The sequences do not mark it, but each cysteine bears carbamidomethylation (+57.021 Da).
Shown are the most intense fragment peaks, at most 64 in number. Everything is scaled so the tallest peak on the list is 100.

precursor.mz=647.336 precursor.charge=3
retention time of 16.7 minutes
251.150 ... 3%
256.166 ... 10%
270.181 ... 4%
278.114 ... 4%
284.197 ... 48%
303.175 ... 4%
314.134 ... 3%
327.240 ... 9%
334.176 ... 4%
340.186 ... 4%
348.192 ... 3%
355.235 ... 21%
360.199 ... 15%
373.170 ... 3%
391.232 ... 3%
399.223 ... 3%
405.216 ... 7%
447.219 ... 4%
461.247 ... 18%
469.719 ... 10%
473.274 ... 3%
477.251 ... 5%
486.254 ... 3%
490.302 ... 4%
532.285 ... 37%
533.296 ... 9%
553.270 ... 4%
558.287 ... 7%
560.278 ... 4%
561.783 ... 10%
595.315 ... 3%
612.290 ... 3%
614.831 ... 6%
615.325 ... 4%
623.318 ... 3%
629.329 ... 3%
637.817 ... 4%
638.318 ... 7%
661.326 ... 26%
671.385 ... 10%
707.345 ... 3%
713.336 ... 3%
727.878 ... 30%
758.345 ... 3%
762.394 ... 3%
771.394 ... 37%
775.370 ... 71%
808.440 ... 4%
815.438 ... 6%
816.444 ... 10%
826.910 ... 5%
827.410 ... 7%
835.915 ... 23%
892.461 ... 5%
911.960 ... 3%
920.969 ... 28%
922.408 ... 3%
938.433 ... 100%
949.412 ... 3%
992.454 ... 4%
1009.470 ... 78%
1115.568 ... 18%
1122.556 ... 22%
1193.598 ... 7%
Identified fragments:
  1115.568 y9
  558.287 y9++
  614.831 y10++ +L
  727.878 y12++ +PE
  771.394 y13++ +S
  835.915 y14++ +E
  892.461 y15++ +L
  920.969 y16++ +G
  270.181 b3 +VGL
  399.223 b4 +E
  486.254 b5 +S
  762.394 y13-H2O++
  826.910 y14-H2O++
  827.410 y14-NH3++
  911.960 y16-H2O++
  314.134 ESP internal
  340.186 PEL internal
Shortlist:
1. VGLESPELPAEKEEREK: firm
PTMs: none | Calculated monoisotopic mass: 1938.9898 Da | From protein: Carbamoyl phosphate synthase large chain (carB, Q1D6Y8) | Protein positions: 406-422 | Protein's organism: Myxococcus xanthus | Observed mass: 1938.986 Da

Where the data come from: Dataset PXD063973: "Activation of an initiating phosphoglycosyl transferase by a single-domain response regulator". Sampled organism(s): Myxococcus xanthus DK 1622. Peptides were generated by digestion with trypsin. Instrument = Orbitrap Exploris 480; fragmentation = HCD.